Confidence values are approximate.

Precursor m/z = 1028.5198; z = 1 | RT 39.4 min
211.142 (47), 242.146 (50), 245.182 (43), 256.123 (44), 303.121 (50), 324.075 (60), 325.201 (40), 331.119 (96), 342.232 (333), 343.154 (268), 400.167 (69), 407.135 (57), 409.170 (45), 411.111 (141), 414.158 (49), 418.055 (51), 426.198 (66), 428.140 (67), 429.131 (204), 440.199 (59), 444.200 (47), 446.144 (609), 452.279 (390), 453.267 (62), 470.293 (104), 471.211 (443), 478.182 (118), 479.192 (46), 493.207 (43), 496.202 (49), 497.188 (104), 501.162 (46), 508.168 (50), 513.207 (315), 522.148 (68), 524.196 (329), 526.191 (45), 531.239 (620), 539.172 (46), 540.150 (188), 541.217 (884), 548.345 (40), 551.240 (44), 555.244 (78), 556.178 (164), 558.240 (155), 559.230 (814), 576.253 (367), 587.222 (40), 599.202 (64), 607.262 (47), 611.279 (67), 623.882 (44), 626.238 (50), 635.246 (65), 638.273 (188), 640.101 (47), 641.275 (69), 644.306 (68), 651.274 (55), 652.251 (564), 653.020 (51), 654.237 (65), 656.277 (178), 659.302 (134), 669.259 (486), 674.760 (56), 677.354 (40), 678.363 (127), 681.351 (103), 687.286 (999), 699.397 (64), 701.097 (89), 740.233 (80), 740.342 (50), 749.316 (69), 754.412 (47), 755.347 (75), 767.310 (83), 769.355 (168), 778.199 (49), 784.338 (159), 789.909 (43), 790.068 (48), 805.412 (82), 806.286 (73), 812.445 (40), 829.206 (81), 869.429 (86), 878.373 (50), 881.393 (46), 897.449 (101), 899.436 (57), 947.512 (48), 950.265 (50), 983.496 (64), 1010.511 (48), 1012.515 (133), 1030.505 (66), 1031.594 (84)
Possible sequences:
#1 SENDLQPLL, probability 0.99
PTMs: none
Theoretical neutral mass: 1027.5186 Da
Precursor mass error: -5.9 ppm
Matched intensity: 49%
Protein: RRP12-like protein (RRP12, Q5JTH9)
Species: Homo sapiens
Stretches of unproven order: S1-E2
What each peak is:
y2	245.182
y3	342.232
y4	470.293
y7	812.445
b3	331.119
b4	446.144
b5	559.230
b6	687.286
b7	784.338
y4-18	452.279
y4-17	453.267
b4-18	428.140
b4-17	429.131
b5-18	541.217
b6-18	669.259
b7-17	767.310
a3	303.121
a5	531.239
precursor-18	1010.511
int. NDL	343.154
int. NDLQ	471.211

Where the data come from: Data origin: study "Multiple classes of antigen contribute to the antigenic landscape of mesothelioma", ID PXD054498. Source species: Homo sapiens. Conditions of this sample: material: pleural effusion cells; clinical group: epithelioid malignant pleural mesothelioma; extract: HLA class I peptides (W6/32 immunoprecipitation). No digest: the peptides were measured without adding a protease. The spectra were recorded on Bruker Daltonics timsTOF series.